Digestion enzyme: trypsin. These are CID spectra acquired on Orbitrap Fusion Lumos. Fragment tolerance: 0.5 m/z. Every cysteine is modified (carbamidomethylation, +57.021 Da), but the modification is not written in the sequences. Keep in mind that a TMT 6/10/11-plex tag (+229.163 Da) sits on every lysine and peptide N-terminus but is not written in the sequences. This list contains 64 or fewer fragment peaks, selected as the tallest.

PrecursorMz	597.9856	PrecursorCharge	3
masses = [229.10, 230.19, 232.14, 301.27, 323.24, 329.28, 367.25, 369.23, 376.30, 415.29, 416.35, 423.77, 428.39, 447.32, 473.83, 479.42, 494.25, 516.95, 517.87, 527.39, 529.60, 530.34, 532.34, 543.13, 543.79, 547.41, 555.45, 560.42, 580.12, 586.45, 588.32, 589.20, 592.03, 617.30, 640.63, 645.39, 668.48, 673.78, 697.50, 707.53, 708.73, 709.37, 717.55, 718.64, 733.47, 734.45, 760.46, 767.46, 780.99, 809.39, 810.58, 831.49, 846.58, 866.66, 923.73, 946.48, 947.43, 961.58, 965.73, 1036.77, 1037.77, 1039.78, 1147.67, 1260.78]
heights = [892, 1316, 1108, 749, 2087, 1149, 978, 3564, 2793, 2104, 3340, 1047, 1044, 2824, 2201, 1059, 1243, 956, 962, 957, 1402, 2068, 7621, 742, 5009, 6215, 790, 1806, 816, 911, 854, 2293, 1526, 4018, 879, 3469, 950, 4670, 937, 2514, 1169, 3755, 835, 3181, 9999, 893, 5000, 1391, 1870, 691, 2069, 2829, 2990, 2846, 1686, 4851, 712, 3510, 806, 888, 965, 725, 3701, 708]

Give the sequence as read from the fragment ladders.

Precursor m/z = 597.9856, charge = 3+, neutral mass = 1790.935 Da.

Stepping through the y ions from the C-terminus, beginning from water plus a proton (19.018):
y2 232.14: +213.12 = possibly G + R, or N + V (order not shown)
y3 369.23: +137.09 = H
y4 532.34: +163.11 = Y
y5 645.39: +113.05 = L/I
y6 760.46: +115.07 = D
y7 831.49: +71.03 = A
y8 946.48: +114.99 = D
From the last y ion to the whole peptide (MH+): 845.46 = an unread stretch

b ions: N-terminus first, starting mass one proton (1.007):
b? 547.41: +546.40 = possibly M + W, after taking off the terminal +229.16 (order not shown)
b? 733.47: +186.06 = W
b? 846.58: +113.11 = L/I
b? 961.58: +115.00 = D
b? 1147.67: +186.09 = possibly W, or A + D, or E + G, or S + V (order not shown)
b? 1260.78: +113.11 = L/I

Result: {546.40}WLDADLYH{213.12}, incomplete where a mass is shown. Read L as L or I.

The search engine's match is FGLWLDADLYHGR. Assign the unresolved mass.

(tmt)-FGL weighs 546.337, for the gap of 546.40.
GR weighs 213.123, for the gap of 213.12.
Calculated mass 1790.931 Da; observed 1790.935 Da.

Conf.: confident
Fragment ions:
232.14	y2
323.24	y5^2
369.23	y3
416.35	y7^2 or b2-H2O
473.83	y8^2
516.95	b7^2
530.34	y9^2
532.34	y4
547.41	b3
592.03	parent-H2O^3
645.39	y5
733.47	b4
734.45	b4+i
760.46	y6
780.99	b11^2
809.39	b12^2
831.49	y7
846.58	b5
946.48	y8
947.43	y8+i
961.58	b6
1147.67	b8
1260.78	b9